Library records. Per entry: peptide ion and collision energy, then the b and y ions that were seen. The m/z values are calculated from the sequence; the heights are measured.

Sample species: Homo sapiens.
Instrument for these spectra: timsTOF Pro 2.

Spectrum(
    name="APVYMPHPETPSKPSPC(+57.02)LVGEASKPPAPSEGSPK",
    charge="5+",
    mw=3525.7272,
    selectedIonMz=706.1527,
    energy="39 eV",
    peakList=[(268.166,4.5,"b3"),(388.219,35.7,"y4"),(431.229,44.2,"b4"),(435.222,57.8,"y9(2+)"),(483.748,84.4,"y10(2+)"),(517.262,21.6,"y5"),(562.266,40.2,"b10(2+)"),(562.269,39.7,"b5"),(604.294,31.7,"y6"),(626.830,70.4,"y13(2+)"),(654.308,39.2,"b12(2+)"),(659.322,43.7,"b6"),(701.346,75.9,"y7"),(719.862,100.0,"y15(2+)"),(769.396,34.7,"y16(2+)"),(772.384,28.6,"y8"),(796.381,22.1,"b7"),(869.436,37.2,"y9"),(954.480,24.1,"y19(2+)"),(966.489,42.7,"y10"),(1046.523,41.7,"y21(2+)"),(1138.048,38.7,"b21(2+)"),(1252.653,28.1,"y13"),(1281.130,4.5,"b24(2+)"),(1307.609,4.5,"b12")]
)

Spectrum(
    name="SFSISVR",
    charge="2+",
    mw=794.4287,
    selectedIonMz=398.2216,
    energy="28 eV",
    peakList=[(235.108,29.9,"b2"),(274.187,25.9,"y2"),(322.140,34.2,"b3"),(361.219,30.9,"y3"),(474.303,58.6,"y4"),(561.336,100.0,"y5"),(708.404,69.4,"y6")]
)

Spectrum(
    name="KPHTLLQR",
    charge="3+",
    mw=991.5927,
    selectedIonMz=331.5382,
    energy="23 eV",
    peakList=[(384.230,100.0,"y6(2+)"),(416.262,56.0,"y3"),(432.756,59.4,"y7(2+)"),(464.262,46.9,"b4"),(529.346,95.1,"y4"),(577.346,27.3,"b5"),(630.393,69.2,"y5"),(767.452,92.3,"y6")]
)

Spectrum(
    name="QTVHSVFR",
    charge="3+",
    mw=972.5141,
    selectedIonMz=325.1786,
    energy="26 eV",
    peakList=[(322.187,62.8,"y2"),(323.177,54.1,"y5(2+)"),(421.256,64.0,"y3"),(508.288,100.0,"y4"),(645.347,12.2,"y5")]
)

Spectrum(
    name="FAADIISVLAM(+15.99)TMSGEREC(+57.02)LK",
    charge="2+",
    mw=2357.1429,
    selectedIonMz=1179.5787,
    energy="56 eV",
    peakList=[(518.261,77.1,"b5"),(631.345,71.6,"b6"),(705.371,89.2,"y5"),(718.377,71.6,"b7"),(817.445,14.9,"b8"),(891.435,72.9,"y7"),(1001.567,75.7,"b10"),(1428.628,100.0,"y12"),(1541.712,12.2,"y13")]
)

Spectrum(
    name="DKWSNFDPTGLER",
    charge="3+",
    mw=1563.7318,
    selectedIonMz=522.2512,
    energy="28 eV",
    peakList=[(244.129,11.0,"b2"),(336.687,33.3,"y6(2+)"),(394.201,15.6,"y7(2+)"),(417.246,23.0,"y3"),(430.208,16.6,"b3"),(447.193,34.7,"b7(2+)"),(474.267,33.5,"y4"),(517.241,17.4,"b4"),(575.315,100.0,"y5"),(631.283,37.9,"b5"),(631.296,14.7,"b11(2+)"),(661.312,31.3,"y11(2+)"),(672.367,77.2,"y6"),(725.360,15.4,"y12(2+)"),(778.352,30.6,"b6"),(787.394,30.1,"y7"),(893.379,20.0,"b7"),(1135.538,13.0,"y10")]
)

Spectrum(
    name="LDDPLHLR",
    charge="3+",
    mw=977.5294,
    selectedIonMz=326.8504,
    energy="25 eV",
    peakList=[(213.135,85.9,"y3(2+)"),(288.203,65.1,"y2"),(318.203,89.3,"y5(2+)"),(425.262,29.5,"y3"),(441.198,38.9,"b4"),(538.346,70.5,"y4"),(635.399,100.0,"y5"),(750.426,6.0,"y6")]
)

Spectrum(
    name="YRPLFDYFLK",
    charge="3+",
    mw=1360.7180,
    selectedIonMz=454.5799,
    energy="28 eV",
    peakList=[(260.197,52.1,"y2"),(320.172,73.2,"b2"),(339.192,71.1,"b5(2+)"),(407.265,70.4,"y3"),(417.224,48.6,"b3"),(530.309,100.0,"b4"),(570.329,62.0,"y4"),(599.835,82.4,"y9(2+)"),(608.313,64.8,"b9(2+)"),(677.377,35.2,"b5"),(685.356,70.4,"y5"),(792.404,46.5,"b6"),(832.424,89.5,"y6"),(945.508,43.7,"y7"),(955.467,21.1,"b7")]
)

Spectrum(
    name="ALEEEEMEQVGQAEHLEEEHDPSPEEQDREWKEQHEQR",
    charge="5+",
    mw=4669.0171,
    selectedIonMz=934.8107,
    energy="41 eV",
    peakList=[(303.178,64.5,"y2"),(443.214,38.3,"b4"),(572.256,46.3,"b5"),(701.299,100.0,"b6"),(832.339,28.2,"b7"),(1012.464,18.1,"y15(2+)")]
)

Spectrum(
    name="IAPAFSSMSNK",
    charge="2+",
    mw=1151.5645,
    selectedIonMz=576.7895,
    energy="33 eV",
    peakList=[(261.156,71.3,"y2"),(348.188,74.9,"y3"),(479.228,9.0,"y4"),(500.287,18.3,"b5"),(566.260,36.2,"y5"),(653.292,36.5,"y6"),(800.361,98.6,"y7"),(871.398,70.6,"y8"),(968.451,100.0,"y9"),(1039.488,16.8,"y10")]
)

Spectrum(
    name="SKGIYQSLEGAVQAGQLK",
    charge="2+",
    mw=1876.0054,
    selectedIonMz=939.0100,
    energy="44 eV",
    peakList=[(260.197,46.3,"y2"),(386.240,77.3,"b4"),(445.277,56.0,"y4"),(516.314,25.5,"y5"),(549.303,19.9,"b5"),(644.373,48.6,"y6"),(677.362,16.7,"b6"),(743.441,34.7,"y7"),(764.394,100.0,"b7"),(814.478,28.7,"y8"),(871.500,64.4,"y9"),(877.478,33.3,"b8"),(1000.542,41.7,"y10"),(1006.520,25.5,"b9"),(1063.542,38.4,"b10"),(1113.626,11.6,"y11"),(1134.579,36.1,"b11"),(1200.658,25.9,"y12"),(1233.647,70.4,"b12"),(1328.717,12.0,"y13"),(1361.706,18.5,"b13"),(1432.743,23.1,"b14"),(1491.780,10.7,"y14"),(1661.886,30.6,"y16")]
)

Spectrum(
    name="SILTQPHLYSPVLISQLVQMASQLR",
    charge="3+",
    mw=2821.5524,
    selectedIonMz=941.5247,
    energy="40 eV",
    peakList=[(416.262,33.1,"y3"),(503.294,58.7,"y4"),(543.314,28.1,"b5"),(574.331,51.3,"y5"),(630.840,43.1,"y11(2+)"),(668.867,75.0,"b12(2+)"),(687.382,41.3,"y12(2+)"),(705.371,90.6,"y6"),(725.409,60.0,"b13(2+)"),(781.951,82.5,"b14(2+)"),(825.467,50.0,"b15(2+)"),(833.430,100.0,"y7"),(889.496,60.0,"b16(2+)"),(890.509,75.0,"b8"),(932.498,86.9,"y8"),(946.038,61.2,"b17(2+)"),(967.032,46.2,"y17(2+)"),(995.572,57.5,"b18(2+)"),(1045.582,44.4,"y9"),(1053.573,28.8,"b9"),(1059.602,45.0,"b19(2+)"),(1125.122,53.8,"b20(2+)"),(1140.605,59.4,"b10"),(1140.630,61.2,"y20(2+)"),(1160.640,26.9,"b21(2+)"),(1173.641,34.4,"y10"),(1204.156,58.7,"b22(2+)"),(1260.673,30.0,"y11"),(1311.725,5.6,"y23(2+)"),(1336.726,27.5,"b12"),(1682.962,5.6,"y15")]
)

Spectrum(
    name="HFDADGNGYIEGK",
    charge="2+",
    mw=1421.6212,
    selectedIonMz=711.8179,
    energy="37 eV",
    peakList=[(204.134,100.0,"y2"),(285.135,77.7,"b2"),(333.177,31.4,"y3"),(400.162,53.7,"b3"),(446.261,85.1,"y4"),(471.199,53.7,"b4"),(586.226,76.9,"b5"),(609.324,63.6,"y5"),(643.247,52.1,"b6"),(666.346,28.9,"y6"),(757.290,55.4,"b7"),(780.389,57.9,"y7"),(814.311,38.0,"b8"),(837.410,57.0,"y8"),(977.375,68.6,"b9"),(1023.474,20.7,"y10"),(1090.459,57.0,"b10"),(1138.501,86.8,"y11"),(1219.501,33.9,"b11"),(1285.570,33.1,"y12")]
)

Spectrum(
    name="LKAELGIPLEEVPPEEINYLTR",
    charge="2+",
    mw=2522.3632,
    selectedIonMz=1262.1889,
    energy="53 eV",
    peakList=[(442.266,99.2,"b4"),(555.350,50.0,"b5"),(612.372,100.0,"b6"),(666.357,67.7,"y5"),(725.456,34.7,"b7"),(779.441,54.1,"y6"),(1064.635,67.7,"b10"),(1231.632,40.3,"y10"),(1292.746,53.2,"b12"),(1330.700,36.3,"y11")]
)